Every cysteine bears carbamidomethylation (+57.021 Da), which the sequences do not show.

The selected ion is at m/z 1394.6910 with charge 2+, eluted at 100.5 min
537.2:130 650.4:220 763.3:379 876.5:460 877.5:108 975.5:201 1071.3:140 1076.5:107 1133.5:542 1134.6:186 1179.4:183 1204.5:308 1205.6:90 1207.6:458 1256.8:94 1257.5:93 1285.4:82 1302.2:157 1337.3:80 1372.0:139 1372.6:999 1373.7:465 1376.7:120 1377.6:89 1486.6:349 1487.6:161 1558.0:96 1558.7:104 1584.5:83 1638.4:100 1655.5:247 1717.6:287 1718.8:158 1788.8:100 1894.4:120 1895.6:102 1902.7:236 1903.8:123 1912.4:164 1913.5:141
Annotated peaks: 537.2 y4, 650.4 y5, 763.3 y6, 876.5 y7, 975.5 y8, 1076.5 y9, 1133.5 y10, 1204.5 y11, 1372.6 y13, 1486.6 y14, 1717.6 y16, 1788.8 y17, 1902.7 y18, 1179.4 y22(2+), 1207.6 y23(2+), 1337.3 y25(2+), 1071.3 b10, 1302.2 b12, 1584.5 b15, 1655.5 b16, 1912.4 b19, 1285.4 b12-NH3, 1638.4 b16-NH3, 1257.5 y12-H2O or y24(2+), 877.5 y7 13C, 1134.6 y10 13C, 1205.6 y11 13C, 1373.7 y13 13C, 1487.6 y14 13C, 1718.8 y16 13C, 1903.8 y18 13C, 1913.5 b19 13C
Possible identities:
#1 DCVGPEVENACANPAAGTVILLENLR[Label:13C(6)] | very strong
Chemical formula: C110[13C]6H192N34O41S2
Theoretical neutral mass: 2787.3627 Da
Share of listed intensity explained: 90%
Backbone bonds with an ion: 16 of 25
Organism: Mus musculus
Stretches of unproven order: C2-V3, P5-E8, C11-A12, P14-A15, E23-R26

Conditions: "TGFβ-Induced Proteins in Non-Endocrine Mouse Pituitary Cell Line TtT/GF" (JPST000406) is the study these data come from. The sample was obtained from Mus musculus. Recorded for this sample: strain: TtT/GF; material: cultured cells; silac mix: vehicle (light) and SB431542 TGFβ receptor I inhibitor (heavy); fraction: fraction 1. Protein cleavage by trypsin. Mass spectrometer used: LTQ Orbitrap. Fragment masses are of low resolution, good to about 0.5 m/z.